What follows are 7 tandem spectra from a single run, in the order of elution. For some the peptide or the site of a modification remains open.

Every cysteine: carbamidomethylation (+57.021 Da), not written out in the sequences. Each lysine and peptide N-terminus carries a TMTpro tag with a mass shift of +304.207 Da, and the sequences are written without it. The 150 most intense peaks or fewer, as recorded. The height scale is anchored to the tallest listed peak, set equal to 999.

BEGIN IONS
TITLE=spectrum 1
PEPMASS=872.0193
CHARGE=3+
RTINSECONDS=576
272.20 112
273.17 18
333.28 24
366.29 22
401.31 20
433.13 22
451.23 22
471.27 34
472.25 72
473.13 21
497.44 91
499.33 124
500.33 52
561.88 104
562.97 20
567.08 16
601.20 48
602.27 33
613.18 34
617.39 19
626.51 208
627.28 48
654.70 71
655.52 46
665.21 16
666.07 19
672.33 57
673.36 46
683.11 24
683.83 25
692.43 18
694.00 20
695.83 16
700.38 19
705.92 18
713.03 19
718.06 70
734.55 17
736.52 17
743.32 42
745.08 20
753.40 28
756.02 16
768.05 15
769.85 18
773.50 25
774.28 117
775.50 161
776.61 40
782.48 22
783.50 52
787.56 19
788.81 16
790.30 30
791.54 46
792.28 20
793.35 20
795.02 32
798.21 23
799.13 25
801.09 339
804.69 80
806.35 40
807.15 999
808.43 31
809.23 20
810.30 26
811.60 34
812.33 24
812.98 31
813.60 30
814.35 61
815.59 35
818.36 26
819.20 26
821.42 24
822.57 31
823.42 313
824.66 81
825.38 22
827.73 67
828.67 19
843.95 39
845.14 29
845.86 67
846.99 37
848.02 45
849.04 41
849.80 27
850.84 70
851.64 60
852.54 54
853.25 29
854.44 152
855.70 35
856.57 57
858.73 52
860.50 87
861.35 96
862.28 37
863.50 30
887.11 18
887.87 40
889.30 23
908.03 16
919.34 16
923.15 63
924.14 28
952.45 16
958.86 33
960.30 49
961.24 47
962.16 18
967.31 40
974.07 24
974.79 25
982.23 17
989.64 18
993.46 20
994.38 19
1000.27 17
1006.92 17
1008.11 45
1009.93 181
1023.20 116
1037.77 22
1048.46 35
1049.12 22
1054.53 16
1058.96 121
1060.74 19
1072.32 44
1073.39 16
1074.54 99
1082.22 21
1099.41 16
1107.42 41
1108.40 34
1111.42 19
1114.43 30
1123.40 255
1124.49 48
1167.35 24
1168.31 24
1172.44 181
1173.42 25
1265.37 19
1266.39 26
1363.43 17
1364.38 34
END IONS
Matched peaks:
272.20 y2
472.25 y4
601.20 y5
672.33 y6
801.09 y7
861.35 y15²⁺
433.13 b1
1172.44 b18²⁺
473.13 y4 iso1
Peptide matches:
1. QDSEEDSEEDSEEEAEEAPR	low

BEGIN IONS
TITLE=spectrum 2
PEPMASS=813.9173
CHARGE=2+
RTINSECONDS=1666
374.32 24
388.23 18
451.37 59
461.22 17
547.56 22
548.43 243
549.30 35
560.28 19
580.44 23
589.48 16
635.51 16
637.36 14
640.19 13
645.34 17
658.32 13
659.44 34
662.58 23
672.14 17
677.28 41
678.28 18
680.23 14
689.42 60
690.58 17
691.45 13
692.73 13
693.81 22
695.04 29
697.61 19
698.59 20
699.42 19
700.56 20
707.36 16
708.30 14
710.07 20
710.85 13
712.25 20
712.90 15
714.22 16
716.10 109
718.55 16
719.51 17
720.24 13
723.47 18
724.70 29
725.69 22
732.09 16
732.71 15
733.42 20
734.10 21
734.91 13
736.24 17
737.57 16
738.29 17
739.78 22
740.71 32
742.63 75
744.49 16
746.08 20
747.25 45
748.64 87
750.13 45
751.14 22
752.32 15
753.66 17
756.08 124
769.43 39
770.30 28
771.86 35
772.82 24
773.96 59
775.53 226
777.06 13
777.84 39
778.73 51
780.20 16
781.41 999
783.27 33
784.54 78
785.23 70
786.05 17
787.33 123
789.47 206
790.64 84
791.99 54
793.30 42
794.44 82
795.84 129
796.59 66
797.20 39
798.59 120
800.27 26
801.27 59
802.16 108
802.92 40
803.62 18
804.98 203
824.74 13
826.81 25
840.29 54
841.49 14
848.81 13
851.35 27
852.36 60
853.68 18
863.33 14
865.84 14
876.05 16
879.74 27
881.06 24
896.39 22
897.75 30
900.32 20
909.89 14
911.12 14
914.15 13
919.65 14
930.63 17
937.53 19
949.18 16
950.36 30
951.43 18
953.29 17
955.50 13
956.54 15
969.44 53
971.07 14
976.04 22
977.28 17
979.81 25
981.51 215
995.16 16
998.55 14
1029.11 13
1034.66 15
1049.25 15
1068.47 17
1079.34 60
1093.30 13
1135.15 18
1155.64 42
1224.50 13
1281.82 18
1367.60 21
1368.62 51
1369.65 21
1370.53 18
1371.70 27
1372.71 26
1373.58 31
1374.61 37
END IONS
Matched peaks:
451.37 y1
548.43 y2
677.28 y3
969.44 y5
1155.64 y7
787.33 b4
950.36 b5
1079.34 b6
659.44 y3-H2O
689.42 b4-H3PO4
769.43 b4-H2O
852.36 b5-H3PO4
981.51 b6-H3PO4
804.98 precursor-H2O²⁺
549.30 y2 iso1
678.28 y3 iso1
690.58 b4-H3PO4 iso1
951.43 b5 iso1
Peptide matches:
1. S(ph)SVEYEPK	fairly high
2. SS(ph)VEYEPK	very low
The doubt is over which residue is modified.

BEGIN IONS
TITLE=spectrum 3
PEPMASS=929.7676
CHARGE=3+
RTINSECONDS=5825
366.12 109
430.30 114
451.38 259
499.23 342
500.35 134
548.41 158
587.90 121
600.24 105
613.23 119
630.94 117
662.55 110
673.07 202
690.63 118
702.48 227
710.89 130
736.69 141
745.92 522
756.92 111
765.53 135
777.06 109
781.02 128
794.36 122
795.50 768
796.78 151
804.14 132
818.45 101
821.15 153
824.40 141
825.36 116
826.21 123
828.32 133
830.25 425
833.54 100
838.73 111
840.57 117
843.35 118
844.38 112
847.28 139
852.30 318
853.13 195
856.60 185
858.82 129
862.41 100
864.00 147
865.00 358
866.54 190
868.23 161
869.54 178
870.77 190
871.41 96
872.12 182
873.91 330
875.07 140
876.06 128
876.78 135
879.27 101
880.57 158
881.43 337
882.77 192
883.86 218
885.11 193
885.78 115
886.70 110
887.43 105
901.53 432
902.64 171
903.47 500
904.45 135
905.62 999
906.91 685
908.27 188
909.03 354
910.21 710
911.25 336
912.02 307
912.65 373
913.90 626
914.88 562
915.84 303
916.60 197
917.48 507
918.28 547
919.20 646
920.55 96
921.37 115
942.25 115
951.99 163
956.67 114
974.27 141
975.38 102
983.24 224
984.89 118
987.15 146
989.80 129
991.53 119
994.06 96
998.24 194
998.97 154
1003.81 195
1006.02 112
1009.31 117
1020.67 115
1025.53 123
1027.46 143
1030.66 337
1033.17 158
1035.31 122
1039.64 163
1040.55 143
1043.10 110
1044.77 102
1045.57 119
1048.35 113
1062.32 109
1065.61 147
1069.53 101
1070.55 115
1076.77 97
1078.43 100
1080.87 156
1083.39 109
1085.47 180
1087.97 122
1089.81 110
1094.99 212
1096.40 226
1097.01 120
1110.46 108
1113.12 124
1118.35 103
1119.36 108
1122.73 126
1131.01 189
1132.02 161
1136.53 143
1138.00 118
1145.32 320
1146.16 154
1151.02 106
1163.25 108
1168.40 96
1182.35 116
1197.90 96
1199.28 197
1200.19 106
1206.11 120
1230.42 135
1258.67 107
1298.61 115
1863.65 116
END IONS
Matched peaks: none
Peptide matches: unassigned

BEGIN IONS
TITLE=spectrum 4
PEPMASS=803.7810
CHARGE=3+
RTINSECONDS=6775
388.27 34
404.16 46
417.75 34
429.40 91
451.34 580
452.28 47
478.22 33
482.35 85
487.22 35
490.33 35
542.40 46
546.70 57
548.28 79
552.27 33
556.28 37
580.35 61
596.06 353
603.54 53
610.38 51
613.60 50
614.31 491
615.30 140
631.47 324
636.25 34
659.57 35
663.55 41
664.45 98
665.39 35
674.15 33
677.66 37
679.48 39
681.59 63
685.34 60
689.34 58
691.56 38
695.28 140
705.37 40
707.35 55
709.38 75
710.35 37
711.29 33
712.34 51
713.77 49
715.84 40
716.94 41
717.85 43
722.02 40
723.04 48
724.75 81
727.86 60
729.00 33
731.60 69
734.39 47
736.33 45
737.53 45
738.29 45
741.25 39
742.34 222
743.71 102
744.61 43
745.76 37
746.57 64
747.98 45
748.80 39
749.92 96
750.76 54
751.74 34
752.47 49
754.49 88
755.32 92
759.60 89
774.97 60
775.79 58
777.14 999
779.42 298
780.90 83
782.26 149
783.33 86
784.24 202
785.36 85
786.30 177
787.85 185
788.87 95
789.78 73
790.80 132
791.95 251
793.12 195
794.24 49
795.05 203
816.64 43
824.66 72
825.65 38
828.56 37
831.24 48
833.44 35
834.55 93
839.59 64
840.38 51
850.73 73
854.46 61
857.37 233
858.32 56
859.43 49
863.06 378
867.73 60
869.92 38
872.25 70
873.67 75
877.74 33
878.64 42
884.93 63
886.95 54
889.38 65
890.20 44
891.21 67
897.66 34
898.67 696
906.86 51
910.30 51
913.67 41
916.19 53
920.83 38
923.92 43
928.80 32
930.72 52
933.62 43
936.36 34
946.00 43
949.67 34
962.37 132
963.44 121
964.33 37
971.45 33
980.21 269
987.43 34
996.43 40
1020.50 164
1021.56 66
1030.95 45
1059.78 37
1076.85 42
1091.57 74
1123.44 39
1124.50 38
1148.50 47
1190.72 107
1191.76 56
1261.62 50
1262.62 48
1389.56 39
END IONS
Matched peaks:
451.34 y1
580.35 y2
1190.72 y8
596.06 y8²⁺
631.47 y9²⁺
695.28 y10²⁺
786.30 y11²⁺
834.55 y12²⁺
742.34 b5
839.59 b6
1020.50 b7
1148.50 b8
980.21 b16²⁺
664.45 y3-NH3
777.14 y11-H2O²⁺
749.92 b12-H2O²⁺
759.60 b13-H3PO4²⁺
452.28 y1 iso1
665.39 y3-NH3 iso1
1021.56 b7 iso1
1191.76 y8 iso1
Peptide matches:
1. VGPLAPT(ph)QAPAEVITEK	high

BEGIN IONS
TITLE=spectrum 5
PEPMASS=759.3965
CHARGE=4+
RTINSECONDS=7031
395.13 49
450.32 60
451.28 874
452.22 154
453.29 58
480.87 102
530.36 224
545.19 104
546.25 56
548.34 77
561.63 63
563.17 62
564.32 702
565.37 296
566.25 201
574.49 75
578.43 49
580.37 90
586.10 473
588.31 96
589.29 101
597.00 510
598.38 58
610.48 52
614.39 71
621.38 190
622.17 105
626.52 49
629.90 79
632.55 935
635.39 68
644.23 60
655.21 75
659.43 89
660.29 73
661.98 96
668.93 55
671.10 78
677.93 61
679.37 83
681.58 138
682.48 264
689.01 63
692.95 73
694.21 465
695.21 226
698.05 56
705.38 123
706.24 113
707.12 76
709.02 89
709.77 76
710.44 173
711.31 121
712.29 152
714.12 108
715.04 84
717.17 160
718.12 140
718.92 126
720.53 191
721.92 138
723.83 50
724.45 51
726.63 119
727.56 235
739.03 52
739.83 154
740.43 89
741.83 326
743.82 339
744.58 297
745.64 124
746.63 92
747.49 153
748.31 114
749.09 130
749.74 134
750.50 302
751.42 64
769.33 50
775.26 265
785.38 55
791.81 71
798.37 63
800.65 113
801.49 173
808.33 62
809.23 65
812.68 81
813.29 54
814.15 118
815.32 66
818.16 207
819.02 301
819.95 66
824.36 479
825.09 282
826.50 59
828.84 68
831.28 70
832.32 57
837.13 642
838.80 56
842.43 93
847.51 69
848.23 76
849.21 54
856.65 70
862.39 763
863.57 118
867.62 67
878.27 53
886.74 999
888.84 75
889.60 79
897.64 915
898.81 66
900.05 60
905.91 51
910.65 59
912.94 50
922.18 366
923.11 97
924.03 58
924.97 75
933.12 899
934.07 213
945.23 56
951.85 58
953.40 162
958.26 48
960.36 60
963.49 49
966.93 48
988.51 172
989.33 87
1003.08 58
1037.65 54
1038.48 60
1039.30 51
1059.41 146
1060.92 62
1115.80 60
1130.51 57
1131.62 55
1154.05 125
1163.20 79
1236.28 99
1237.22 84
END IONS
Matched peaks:
451.28 y1
564.32 y2
597.00 y7²⁺
632.55 y8²⁺
775.26 y11²⁺
824.36 y12²⁺
988.51 y15²⁺
588.31 b3
659.43 b4
694.21 b11²⁺
743.82 b12²⁺
801.49 b13²⁺
837.13 b14²⁺
886.74 b15²⁺
922.18 b16²⁺
1236.28 b21²⁺
452.22 y1 iso1
565.37 y2 iso1
Peptide matches:
1. AIVAGDEVAQEVDAVAPDCSFLK and a sodium ion in place of a proton (+21.982 Da), position not fixed by the fragments	fairly high

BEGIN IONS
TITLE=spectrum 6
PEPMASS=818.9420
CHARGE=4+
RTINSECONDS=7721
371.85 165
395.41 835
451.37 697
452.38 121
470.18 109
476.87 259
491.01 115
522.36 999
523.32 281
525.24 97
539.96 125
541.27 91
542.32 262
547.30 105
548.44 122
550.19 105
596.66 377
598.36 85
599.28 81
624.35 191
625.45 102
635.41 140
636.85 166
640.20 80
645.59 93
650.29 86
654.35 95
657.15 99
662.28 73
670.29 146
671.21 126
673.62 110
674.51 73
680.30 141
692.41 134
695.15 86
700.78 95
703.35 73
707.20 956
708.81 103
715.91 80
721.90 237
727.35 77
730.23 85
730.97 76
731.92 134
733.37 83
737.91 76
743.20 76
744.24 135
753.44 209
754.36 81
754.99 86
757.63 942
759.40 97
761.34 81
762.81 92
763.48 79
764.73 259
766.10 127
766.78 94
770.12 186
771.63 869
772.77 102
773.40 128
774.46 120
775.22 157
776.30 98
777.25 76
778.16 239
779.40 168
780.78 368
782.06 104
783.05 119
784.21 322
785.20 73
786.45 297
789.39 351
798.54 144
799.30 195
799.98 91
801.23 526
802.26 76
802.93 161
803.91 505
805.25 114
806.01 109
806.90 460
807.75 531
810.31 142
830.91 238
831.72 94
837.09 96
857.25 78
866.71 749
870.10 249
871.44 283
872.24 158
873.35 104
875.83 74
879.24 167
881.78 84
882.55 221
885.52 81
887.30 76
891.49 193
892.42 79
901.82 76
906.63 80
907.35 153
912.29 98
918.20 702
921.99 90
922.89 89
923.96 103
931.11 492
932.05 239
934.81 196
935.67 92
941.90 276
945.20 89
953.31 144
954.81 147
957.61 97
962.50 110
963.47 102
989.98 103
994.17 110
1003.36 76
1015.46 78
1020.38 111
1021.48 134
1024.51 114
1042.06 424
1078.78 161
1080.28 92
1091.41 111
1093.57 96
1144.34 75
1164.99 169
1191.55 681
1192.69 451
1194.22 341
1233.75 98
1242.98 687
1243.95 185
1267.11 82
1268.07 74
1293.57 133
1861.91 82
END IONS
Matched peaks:
451.37 y1
522.36 y2
635.41 y3
692.41 y4
789.39 y5
395.41 y5²⁺
707.20 y12²⁺
771.63 y13²⁺
806.90 y14²⁺
957.61 y17²⁺
1042.06 y19²⁺
640.20 b3
1191.55 b8
730.97 b11²⁺
830.91 b13²⁺
866.71 b14²⁺
931.11 b15²⁺
1015.46 b17²⁺
1242.98 b22²⁺
542.32 b3-H3PO4
1093.57 b8-H3PO4
782.06 b13-H3PO4²⁺
857.25 b14-H2O²⁺
1144.34 b21-H3PO4²⁺
871.44 y15²⁺ or y6-NH3
452.38 y1 iso1
523.32 y2 iso1
1192.69 b8 iso1
Peptide matches:
1. PAS(ph)PPPFLPATAEAEPAEGLGVPGLAK	high

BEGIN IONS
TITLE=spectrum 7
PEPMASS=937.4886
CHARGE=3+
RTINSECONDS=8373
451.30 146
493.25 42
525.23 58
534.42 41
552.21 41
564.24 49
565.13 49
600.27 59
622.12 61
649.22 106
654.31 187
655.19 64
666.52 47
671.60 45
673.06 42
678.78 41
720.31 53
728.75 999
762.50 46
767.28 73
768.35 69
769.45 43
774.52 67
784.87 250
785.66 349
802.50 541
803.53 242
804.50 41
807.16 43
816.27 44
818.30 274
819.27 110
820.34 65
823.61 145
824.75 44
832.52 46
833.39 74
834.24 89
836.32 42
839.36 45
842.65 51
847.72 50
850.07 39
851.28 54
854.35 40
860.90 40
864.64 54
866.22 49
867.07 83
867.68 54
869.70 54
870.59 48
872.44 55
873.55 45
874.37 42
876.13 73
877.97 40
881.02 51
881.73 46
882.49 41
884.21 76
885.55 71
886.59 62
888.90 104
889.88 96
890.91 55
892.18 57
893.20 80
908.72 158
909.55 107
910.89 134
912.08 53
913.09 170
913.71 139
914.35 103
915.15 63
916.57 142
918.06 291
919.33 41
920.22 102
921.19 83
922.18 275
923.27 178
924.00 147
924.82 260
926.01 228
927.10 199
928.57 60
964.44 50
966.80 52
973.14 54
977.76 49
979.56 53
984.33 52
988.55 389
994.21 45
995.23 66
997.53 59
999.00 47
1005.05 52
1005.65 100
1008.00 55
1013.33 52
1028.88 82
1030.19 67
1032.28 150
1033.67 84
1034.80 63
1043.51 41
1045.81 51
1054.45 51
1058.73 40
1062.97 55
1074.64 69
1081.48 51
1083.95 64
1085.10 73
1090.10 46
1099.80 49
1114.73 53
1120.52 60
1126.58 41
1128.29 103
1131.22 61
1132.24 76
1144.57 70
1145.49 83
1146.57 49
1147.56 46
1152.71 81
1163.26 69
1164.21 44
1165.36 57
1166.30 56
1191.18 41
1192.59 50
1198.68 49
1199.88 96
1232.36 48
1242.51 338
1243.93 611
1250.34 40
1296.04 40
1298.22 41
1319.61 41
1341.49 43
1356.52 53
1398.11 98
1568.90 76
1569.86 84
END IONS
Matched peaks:
552.21 y4
818.30 y6
1032.28 y8
1145.49 y9
1242.51 y10
493.25 b2
802.50 b5
1198.68 b9
728.75 b11²⁺
1568.90 b12
784.87 b12²⁺
720.31 y6-H3PO4
914.35 y7-NH3
1144.57 y10-H3PO4
803.53 b5 iso1
819.27 y6 iso1
1146.57 y9 iso1
1569.86 b12 iso1
Peptide matches:
1. STPLVPEVAQEIPLTLS(ph)VDDFR	fairly high

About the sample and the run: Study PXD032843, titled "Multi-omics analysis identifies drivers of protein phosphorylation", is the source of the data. The sample is from Mus musculus. Urea lysis, reduction/alkylation, Lys-C/trypsin digestion, TMT16plex (heart, kidney) or TMT11plex (liver) labelling with pooled reference channel, Fe-NTA phosphopeptide enrichment; nanoLC on Orbitrap Eclipse/Lumos, SPS-MS3, FAIMS. Recorded for this sample: strain: Collaborative Cross strains (mixed in multiplex); material: kidney; treatment: fasted 6 hours; extract: Fe-NTA phosphopeptide enrichment; multiplexed samples: male and female mice of 58 Collaborative Cross strains plus pooled reference. Digestion was done with trypsin. Fragmentation | CID. Fragment tolerance: 0.5 m/z.